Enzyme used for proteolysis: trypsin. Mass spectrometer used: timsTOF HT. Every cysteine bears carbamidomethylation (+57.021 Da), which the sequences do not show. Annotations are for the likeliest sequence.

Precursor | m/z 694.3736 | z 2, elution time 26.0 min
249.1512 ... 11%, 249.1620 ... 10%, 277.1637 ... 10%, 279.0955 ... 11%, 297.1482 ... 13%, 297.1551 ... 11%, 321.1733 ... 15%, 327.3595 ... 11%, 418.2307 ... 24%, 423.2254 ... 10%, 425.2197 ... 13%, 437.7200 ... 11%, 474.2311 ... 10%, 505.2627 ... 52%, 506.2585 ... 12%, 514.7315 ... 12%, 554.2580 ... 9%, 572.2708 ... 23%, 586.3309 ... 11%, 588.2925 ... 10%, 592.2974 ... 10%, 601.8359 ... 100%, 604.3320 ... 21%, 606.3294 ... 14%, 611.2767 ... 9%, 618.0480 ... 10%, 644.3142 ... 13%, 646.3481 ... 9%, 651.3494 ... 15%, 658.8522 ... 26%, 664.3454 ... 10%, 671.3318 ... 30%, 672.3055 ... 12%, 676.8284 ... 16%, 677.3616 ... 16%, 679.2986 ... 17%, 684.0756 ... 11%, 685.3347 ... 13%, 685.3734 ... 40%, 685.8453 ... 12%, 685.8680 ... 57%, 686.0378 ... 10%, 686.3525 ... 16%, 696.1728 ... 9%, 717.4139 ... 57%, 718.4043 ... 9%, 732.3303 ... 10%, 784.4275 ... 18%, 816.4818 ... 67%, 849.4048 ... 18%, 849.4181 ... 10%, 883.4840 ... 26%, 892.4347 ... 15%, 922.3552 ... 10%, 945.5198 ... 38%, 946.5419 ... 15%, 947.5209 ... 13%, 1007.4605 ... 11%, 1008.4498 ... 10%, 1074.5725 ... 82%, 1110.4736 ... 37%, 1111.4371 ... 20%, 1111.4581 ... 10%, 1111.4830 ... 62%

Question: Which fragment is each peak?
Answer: [(418.2307, "y4"), (505.2627, "y5"), (604.3320, "y6"), (717.4139, "y7"), (816.4818, "y8"), (945.5198, "y9"), (1074.5725, "y10"), (601.8359, "y11^2"), (658.8522, "y12^2"), (572.2708, "b5"), (671.3318, "b6"), (784.4275, "b7"), (883.4840, "b8"), (586.3309, "y6-H2O"), (297.1551, "b3-NH3"), (425.2197, "b4-H2O"), (554.2580, "b5-H2O"), (685.3734, "precursor-H2O^2"), (685.8680, "precursor-NH3^2")]

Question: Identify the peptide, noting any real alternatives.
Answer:
  ANKEEVIVSGVDK (0.99)

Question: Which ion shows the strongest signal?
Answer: m/z 601.8359, ion y11^2, the last 11 residues (KEEVIVSGVDK), charge 2+.

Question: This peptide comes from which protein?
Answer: 50S ribosomal protein L6 (NEF87_003552, A0ABY6HUS0), residues 137 to 149.